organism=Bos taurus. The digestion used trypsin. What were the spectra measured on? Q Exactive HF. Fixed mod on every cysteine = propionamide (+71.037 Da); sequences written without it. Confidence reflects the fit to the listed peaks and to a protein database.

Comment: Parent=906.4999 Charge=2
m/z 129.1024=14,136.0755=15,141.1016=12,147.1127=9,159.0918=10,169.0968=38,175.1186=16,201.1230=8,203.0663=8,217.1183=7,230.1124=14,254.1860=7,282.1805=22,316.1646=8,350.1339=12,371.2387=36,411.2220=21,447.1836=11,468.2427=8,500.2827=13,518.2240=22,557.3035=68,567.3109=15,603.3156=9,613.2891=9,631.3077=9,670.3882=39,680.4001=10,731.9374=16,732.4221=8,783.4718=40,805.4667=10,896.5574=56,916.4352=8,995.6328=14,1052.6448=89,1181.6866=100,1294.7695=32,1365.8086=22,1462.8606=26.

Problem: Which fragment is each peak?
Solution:
175.1186 y1 +R
371.2387 y3 +PV
500.2827 y4 +E
557.3035 y5 +G
670.3882 y6 +L
783.4718 y7 +L
896.5574 y8 +L
995.6328 y9 +V
1052.6448 y10 +G
1181.6866 y11 +E
1294.7695 y12 +I
1365.8086 y13 +A
1462.8606 y14 +P
731.9374 y14(2+)
805.4667 y15(2+) +F
203.0663 b2 +SD
350.1339 b3 +F
447.1836 b4 +P
518.2240 b5 +A
631.3077 b6 +I
916.4352 b9 +EGV
603.3156 a6
141.1016 int PA-CO
169.0968 int PA
282.1805 int PAI
316.1646 int FPA
411.2220 int PAIE
468.2427 int PAIEG
567.3109 int PAIEGV

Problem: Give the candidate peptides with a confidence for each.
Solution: {"SDFPAIEGVLLLGEPVR": "confident"}

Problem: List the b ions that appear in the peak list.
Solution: b2, b3, b4, b5, b6 and b9.

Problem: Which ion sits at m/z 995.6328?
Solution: What appears at m/z 995.6328 is y9, namely the last 9 residues (VLLLGEPVR), charge 1+.

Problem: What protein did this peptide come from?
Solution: Haloacid dehalogenase-like hydrolase domain-containing 5 (HDHD5, F1N6K5), residues 179 to 195; it is shared, with other genes numbering 1.